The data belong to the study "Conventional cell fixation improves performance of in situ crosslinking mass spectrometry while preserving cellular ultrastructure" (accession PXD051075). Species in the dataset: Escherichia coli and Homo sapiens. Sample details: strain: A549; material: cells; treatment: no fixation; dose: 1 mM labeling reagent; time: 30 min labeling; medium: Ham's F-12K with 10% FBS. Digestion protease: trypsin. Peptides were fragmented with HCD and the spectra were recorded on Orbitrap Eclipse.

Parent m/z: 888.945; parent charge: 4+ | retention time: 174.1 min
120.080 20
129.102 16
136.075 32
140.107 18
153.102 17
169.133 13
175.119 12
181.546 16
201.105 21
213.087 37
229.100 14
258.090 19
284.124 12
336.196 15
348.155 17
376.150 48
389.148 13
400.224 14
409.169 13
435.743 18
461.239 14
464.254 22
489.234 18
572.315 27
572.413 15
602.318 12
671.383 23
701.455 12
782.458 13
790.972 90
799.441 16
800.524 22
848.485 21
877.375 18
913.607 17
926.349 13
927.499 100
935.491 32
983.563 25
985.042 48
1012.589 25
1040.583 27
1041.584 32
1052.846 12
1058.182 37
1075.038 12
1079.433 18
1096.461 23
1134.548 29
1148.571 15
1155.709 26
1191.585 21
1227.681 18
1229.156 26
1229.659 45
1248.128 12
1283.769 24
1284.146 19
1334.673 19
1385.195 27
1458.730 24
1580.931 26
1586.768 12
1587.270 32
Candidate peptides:
1. FMNSGQTC(+57.02)VAPDYILC(+57.02)DPSIQNQIVEKLK(+56.03)K (prob. 20%)
2. FMNSGQTC(+57.02)VAPDYILC(+57.02)DPSIQNQIVEK(+56.03)LKK (prob. 20%)
3. another sequence or form (prob. 60%)
The fragments leave the site open.
Observed mass: 3551.751 Da
Fragment matches (top candidate): immonium F = 120.080, y(1)-H2O = 129.102, immonium Y = 136.075, internal APD = 284.124, internal PDY = 376.150, internal LC(+57.02)D = 389.148, internal PDYI = 489.234, y(4) = 572.413, internal PDYIL = 602.318, y(5) = 701.455, y(13)-NH3(2+) = 782.458, y(13)(2+) = 790.972, y(6) = 800.524, y(14)(2+) = 848.485, y(7) = 913.607, b(8) = 926.349, y(16)(2+) = 985.042, y(17)(2+) = 1041.584, b(10)-NH3 = 1079.433, b(10) = 1096.461, y(9) = 1155.709, y(20)(2+) = 1229.156, y(20)(2+) iso1 = 1229.659, y(10) = 1283.769, y(13) = 1580.931